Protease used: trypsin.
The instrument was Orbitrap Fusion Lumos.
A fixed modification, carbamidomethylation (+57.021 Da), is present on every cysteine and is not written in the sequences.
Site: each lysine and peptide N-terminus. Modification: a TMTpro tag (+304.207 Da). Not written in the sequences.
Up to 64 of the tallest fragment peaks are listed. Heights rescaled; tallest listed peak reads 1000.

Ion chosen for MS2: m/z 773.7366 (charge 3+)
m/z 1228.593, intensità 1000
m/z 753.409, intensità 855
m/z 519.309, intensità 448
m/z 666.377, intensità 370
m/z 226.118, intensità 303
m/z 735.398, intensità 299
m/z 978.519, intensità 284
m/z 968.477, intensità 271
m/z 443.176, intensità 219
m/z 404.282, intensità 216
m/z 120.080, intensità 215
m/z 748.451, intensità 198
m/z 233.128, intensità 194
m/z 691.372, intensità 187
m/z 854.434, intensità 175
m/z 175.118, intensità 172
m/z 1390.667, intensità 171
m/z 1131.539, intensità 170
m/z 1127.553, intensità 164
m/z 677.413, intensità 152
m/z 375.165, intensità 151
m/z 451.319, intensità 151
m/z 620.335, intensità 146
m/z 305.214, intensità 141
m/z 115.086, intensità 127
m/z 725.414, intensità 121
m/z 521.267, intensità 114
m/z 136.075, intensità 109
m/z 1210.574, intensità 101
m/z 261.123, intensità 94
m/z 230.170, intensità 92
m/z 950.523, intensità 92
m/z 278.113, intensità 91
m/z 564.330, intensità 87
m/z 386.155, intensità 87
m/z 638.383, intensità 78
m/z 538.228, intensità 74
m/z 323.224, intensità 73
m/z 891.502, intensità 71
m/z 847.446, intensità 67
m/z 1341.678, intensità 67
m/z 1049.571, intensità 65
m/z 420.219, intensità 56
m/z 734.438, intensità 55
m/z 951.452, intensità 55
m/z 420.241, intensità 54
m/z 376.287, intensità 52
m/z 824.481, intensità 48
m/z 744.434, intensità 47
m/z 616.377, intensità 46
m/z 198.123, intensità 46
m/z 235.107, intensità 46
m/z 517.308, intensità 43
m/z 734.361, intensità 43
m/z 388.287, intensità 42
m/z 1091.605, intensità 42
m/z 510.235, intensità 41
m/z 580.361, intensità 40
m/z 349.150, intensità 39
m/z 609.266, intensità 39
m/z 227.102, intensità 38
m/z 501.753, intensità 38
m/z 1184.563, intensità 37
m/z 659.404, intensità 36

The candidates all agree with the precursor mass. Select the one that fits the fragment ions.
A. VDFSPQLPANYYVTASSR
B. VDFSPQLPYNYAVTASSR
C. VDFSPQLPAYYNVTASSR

Result: B, VDFSPQLPYNYAVTASSR.

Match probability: 99%
Fragment assignments: 120.080 (imm(F)) | 136.075 (imm(Y)) | 175.118 (y1) | 198.123 (PQ-CO internal) | 226.118 (PQ internal) | 233.128 (PY-CO internal) | 235.107 (FS internal) | 261.123 (PY internal) | 278.113 (YN internal) | 305.214 (cleaved tag) | 349.150 (NYA internal) | 375.165 (PYN internal) | 376.287 (a1) | 404.282 (b1) | 420.219 (y4) | 519.309 (b2) | 521.267 (y5) | 538.228 (PYNY internal) | 609.266 (PYNYA internal) | 620.335 (y6) | 638.383 (a3) | 666.377 (b3) | 691.372 (y7) | 725.414 (a4) | 735.398 (b4-H2O) | 753.409 (b4) | 854.434 (y8) | 950.523 (a6) | 951.452 (y9-NH3) | 968.477 (y9) | 978.519 (b6) | 1091.605 (b7) | 1131.539 (y10) | 1210.574 (y11-H2O) | 1228.593 (y11) | 1341.678 (y12)